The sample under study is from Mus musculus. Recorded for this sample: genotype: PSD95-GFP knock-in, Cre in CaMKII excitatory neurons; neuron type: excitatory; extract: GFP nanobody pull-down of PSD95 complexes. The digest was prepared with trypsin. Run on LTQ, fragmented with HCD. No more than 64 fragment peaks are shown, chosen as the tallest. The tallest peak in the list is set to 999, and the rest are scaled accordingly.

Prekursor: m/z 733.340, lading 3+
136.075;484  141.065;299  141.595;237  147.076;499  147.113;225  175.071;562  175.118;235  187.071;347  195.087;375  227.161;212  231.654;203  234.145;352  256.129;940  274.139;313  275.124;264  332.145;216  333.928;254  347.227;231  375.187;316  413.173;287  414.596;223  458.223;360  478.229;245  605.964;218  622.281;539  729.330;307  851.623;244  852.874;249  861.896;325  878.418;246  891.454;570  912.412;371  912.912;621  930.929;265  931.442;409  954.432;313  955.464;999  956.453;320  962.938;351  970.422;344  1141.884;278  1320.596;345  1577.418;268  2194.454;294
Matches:
1. SSVTTAGHHHNNPGSGYM[+15.9949]LSK, 99%
Modifications: oxidation on M18; Theoretical neutral mass: 2196.9971 Da; Intensity explained: 68%; Cleavages seen: 11 of 20; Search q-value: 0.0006; Neutral mass: 2196.998 Da
Fragment annotation:
136.075: imm. Y
147.076: a(2)
147.113: y(1)
175.071: b(2)
195.087: GH internal
234.145: y(2)
256.129: b(3)-H2O
274.139: b(3)
275.124: HH internal
332.145: GHH internal
347.227: y(3)
375.187: b(4)
458.223: b(5)-H2O
478.229: y(9)++
622.281: b(12)++
729.330: y(13)++
852.874: b(17)++
861.896: y(16)++
878.418: b(9)
891.454: y(9)-CH4SO
912.412: y(17)++
912.912: y(17)++ iso1
954.432: y(18)-NH3++
955.464: y(9)
962.938: y(18)++
1320.596: y(12)